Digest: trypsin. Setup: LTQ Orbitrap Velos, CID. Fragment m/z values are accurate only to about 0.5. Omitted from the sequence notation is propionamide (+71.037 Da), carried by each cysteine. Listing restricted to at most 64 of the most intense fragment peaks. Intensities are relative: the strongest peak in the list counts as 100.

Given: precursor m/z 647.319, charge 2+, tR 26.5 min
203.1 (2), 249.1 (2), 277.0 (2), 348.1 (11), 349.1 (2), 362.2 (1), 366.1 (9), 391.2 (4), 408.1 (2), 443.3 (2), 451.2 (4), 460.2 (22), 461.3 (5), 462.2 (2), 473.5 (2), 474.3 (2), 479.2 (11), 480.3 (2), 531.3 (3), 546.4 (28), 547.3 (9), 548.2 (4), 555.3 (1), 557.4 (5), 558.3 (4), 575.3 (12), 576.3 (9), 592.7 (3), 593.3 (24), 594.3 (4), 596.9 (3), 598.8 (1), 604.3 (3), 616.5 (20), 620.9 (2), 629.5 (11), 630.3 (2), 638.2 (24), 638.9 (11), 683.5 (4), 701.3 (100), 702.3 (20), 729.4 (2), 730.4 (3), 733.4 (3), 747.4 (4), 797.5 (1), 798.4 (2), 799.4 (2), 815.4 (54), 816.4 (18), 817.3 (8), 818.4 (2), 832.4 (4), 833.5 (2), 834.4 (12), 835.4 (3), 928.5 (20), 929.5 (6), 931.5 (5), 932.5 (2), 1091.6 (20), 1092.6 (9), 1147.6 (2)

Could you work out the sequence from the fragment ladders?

The 2+ precursor ion, m/z 647.319, has neutral mass 1292.623 Da.

In the y series, reading runs from the C-terminus and begins at water plus a proton (19.018):
y ion 460.2: +441.2 = a stretch of undetermined residues
y ion 547.3: +87.1 = S
y ion 604.3: +57.0 = G
y ion 701.3: +97.0 = P
y ion 815.4: +114.1 = N
y ion 928.5: +113.1 = L/I
y ion 1091.6: +163.1 = Y
Interval from the last y ion to the full peptide (MH+): 202.0 = a gap that could be A + M, or D + S, or T + T

For the b series, read from the N-terminus and start from a proton (1.007):
b2 203.1: +202.1 = a gap that could be A + M, or D + S, or T + T
b3 366.1: +163.0 = Y
b4 479.2: +113.1 = L/I
b5 593.3: +114.1 = N
b7 747.4: +154.1 = a gap that could be G + P
b8 834.4: +87.0 = S
b9 931.5: +97.1 = P
b11 1147.6: +216.1 = a gap that could be D + T, or E + S
From the last b ion to the whole peptide (MH+, less water): 128.0 = K/Q

Sequence with mass gaps: [202.1]YLNPGSP[216.1](K/Q). L = Leu or Ile.

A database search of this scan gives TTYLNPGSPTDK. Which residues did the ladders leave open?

- TT: calculated 202.095, observed 202.1
- TD: calculated 216.075, observed 216.1
Whole peptide: calculated 1292.625 Da, measured 1292.623.

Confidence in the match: confident, 99%
Peak identities: 203.1 = b2, 348.1 = b3-H2O, 366.1 = b3, 443.3 = y4-NH3, 451.2 = a4, 460.2 = y4, 479.2 = b4, 480.3 = b4 iso1, 546.4 = y10 2+, 547.3 = y5, 548.2 = y5 iso1, 575.3 = b5-H2O, 593.3 = b5, 594.3 = b5 iso1, 596.9 = y11 2+, 604.3 = y6, 638.2 = prec-H2O 2+, 683.5 = y7-H2O, 701.3 = y7, 702.3 = y7 iso1, 729.4 = b7-H2O, 730.4 = b7-NH3, 747.4 = b7, 798.4 = y8-NH3, 815.4 = y8, 834.4 = b8, 835.4 = b8 iso1, 928.5 = y9, 929.5 = y9 iso1, 931.5 = b9, 932.5 = b9 iso1, 1091.6 = y10, 1092.6 = y10 iso1, 1147.6 = b11